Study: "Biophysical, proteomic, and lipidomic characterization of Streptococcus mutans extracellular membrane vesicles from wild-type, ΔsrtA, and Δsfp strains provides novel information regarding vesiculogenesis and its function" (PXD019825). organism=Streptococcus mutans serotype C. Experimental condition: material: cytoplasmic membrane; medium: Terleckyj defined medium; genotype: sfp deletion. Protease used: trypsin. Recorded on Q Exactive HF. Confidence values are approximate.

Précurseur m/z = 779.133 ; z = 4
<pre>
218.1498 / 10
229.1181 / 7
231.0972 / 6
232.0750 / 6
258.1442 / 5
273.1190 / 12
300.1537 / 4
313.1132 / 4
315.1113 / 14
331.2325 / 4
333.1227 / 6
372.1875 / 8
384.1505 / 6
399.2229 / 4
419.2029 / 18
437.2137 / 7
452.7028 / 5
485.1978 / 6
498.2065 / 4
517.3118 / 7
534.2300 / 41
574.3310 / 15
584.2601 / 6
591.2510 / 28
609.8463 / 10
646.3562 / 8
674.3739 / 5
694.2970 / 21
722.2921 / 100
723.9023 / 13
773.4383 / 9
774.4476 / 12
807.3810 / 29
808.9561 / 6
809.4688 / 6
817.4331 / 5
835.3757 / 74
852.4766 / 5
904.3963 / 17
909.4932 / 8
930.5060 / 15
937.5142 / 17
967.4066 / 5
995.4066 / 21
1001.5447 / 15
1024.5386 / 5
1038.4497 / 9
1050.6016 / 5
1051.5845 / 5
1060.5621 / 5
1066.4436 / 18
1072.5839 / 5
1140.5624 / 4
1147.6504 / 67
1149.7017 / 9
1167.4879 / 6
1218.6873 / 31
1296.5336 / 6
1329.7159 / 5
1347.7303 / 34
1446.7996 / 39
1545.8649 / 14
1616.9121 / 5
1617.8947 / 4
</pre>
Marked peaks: 218.1498 -> y2 +AK, 331.2325 -> y3 +L, 517.3118 -> y4 +W, 646.3562 -> y5 +E, 774.4476 -> y6 +K, 937.5142 -> y7 +Y, 1050.6016 -> y8 +I, 1147.6504 -> y9 +P, 574.3310 -> y9^2+, 1218.6873 -> y10 +A, 609.8463 -> y10^2+, 1347.7303 -> y11 +E, 674.3739 -> y11^2+, 1446.7996 -> y12 +V, 723.9023 -> y12^2+, 1545.8649 -> y13 +V, 773.4383 -> y13^2+, 1616.9121 -> y14 +A, 808.9561 -> y14^2+, 852.4766 -> y15^2+ +S, 909.4932 -> y16^2+ +N, 1024.5386 -> y18^2+ +TE, 419.2029 -> b3 +RFD, 534.2300 -> b4 +N[Deamidated], 591.2510 -> b5 +G, 722.2921 -> b6 +M, 835.3757 -> b7 +I, 995.4066 -> b8 +C[Carbamidomethyl], 498.2065 -> b8^2+, 1066.4436 -> b9 +A, 1167.4879 -> b10 +T, 1296.5336 -> b11 +E, 1329.7159 -> y11-H2O, 694.2970 -> a6, 807.3810 -> a7, 967.4066 -> a8, 1038.4497 -> a9, 229.1181 -> internal VE, 231.0972 -> internal TE, 232.0750 -> internal C[Carbamidomethyl]A, 258.1442 -> internal KE, 273.1190 -> internal NSA, 300.1537 -> internal VEA, 315.1113 -> internal C[Carbamidomethyl]AT-H2O, 333.1227 -> internal C[Carbamidomethyl]AT, 372.1875 -> internal NSAV, 399.2229 -> internal AVVE
Best hit: RFDN[Deamidated]GMIC[Carbamidomethyl]ATENSAVVEAPIYKEWLAK - 0.99
Formula: C138H213N35O43S2
Backbone bonds with an ion: 23 of 26
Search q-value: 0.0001
From protein: Aldehyde-alcohol dehydrogenase (adhE, A0AAX1K2M4)
Residues: 250-276
Species: Streptococcus mutans
Observed mass: 3112.503 Da